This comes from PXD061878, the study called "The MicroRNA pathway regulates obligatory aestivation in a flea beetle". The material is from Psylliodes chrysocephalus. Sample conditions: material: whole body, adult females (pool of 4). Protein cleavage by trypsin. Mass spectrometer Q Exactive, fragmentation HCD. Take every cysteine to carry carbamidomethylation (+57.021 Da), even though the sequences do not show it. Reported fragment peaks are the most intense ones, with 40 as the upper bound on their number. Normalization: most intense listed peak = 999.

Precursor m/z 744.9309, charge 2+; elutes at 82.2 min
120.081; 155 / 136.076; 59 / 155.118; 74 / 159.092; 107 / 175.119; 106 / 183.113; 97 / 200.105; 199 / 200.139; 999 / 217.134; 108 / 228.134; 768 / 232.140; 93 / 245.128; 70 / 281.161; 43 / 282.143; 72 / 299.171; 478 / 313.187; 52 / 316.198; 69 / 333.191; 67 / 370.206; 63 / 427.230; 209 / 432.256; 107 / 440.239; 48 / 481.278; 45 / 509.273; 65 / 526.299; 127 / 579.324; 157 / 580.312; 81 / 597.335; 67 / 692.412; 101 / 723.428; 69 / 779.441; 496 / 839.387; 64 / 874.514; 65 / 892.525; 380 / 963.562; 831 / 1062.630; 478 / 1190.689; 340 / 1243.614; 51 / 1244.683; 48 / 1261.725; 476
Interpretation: NIAQVAISLFSLGR, 99%
Mass error: +0.8 ppm | Intensity explained: 85% | Bonds covered: 11 of 13 | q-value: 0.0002 | Measured neutral mass: 1487.847 Da
Matched peaks:
175.119 y1 +R
232.140 y2 +G
432.256 y4 +SL
579.324 y5 +F
692.412 y6 +L
779.441 y7 +S
892.525 y8 +I
963.562 y9 +A
1062.630 y10 +V
1190.689 y11 +Q
1261.725 y12 +A
228.134 b2 +NI
299.171 b3 +A
427.230 b4 +Q
526.299 b5 +V
597.335 b6 +A
874.514 y8-H2O
281.161 b3-H2O
282.143 b3-NH3
509.273 b5-NH3
580.312 b6-NH3
200.139 a2
313.187 int IAQ
370.206 int AQVA
120.081 immonium F